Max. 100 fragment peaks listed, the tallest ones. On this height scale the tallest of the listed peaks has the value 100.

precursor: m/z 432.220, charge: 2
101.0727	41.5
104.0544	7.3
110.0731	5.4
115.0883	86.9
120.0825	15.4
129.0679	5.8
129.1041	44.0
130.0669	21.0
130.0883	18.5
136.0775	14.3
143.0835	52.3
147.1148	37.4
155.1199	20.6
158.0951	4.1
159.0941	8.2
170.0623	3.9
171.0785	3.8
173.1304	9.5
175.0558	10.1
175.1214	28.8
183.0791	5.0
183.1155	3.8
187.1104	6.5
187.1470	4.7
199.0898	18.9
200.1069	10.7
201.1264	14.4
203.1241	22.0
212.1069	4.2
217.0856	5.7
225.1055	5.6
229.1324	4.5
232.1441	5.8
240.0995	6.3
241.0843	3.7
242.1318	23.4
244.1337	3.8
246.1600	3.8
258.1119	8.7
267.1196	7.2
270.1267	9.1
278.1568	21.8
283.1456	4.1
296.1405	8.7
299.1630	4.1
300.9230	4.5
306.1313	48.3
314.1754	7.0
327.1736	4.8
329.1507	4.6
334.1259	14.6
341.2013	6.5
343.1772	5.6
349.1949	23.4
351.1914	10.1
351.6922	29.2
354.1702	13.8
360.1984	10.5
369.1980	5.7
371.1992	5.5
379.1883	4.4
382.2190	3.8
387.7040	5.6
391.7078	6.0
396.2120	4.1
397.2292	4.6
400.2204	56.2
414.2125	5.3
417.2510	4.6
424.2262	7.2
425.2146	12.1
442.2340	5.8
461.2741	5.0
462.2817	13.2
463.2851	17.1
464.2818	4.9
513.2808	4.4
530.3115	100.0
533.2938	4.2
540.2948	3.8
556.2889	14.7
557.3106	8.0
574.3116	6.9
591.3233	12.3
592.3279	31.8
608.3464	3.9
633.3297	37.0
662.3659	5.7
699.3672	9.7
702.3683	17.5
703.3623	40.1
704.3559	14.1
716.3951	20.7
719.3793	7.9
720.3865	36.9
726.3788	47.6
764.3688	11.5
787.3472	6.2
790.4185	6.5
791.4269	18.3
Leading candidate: M(ox)WVANAR (98%)
Elemental formula: C37H58N12O10S; Calculated monoisotopic mass: 862.4120 Da; Explained intensity: 23%; Bonds covered: 5 of 6; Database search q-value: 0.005; Order not shown by the fragments: V3-A4
Assigned peaks: 104.0544 [imm M]; 158.0951 [y1-NH3+]; 159.0941 [imm W]; 175.1214 [y1+]; 229.1324 [y2-NH3+]; 246.1600 [y2+]; 270.1267 [b2-CH4SO+]; 306.1313 [a2+]; 334.1259 [b2+]; 343.1772 [y3-NH3+]; 360.1984 [y3+]; 369.1980 [b3-CH4SO+]; 400.2204 [p-CH4SO++]; 414.2125 [y4-NH3+]; 513.2808 [y5-NH3+]; 530.3115 [y5+]; 699.3672 [y6-NH3+]; 716.3951 [y6+]
Looks chimeric with: AAQELAMK/2 at m/z 431.23, with 143.0835 [b2+]; 147.1148 [y1+]; 278.1568 [y2+]; 349.1949 [y3+]; 462.2817 [y4+]; 591.3233 [y5+]; 790.4185 [y7+]

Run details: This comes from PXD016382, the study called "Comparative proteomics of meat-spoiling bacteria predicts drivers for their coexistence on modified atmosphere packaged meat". Experimental condition: material: bacterial cells; medium: meat simulation medium; time: exponential growth phase. Digested with trypsin. Instrument and fragmentation method: Q Exactive HF-X, HCD.